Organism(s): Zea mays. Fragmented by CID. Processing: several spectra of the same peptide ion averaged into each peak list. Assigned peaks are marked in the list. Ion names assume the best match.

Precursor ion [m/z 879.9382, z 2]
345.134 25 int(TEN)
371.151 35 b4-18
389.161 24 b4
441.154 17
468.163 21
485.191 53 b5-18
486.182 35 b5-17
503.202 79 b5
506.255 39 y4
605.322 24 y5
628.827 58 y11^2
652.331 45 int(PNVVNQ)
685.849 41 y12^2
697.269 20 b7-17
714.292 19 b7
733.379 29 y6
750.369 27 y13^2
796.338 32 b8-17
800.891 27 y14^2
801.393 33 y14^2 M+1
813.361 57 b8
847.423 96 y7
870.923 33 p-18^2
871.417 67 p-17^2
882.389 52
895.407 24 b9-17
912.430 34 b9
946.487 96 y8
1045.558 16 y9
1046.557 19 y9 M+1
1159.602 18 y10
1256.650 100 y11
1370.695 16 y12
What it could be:
* SATENPNVVNQVDIMK: very high, 99%
Mods: none
Elemental formula: C73H123N21O27S
Calculated monoisotopic mass: 1757.8618 Da
Explained intensity: 93%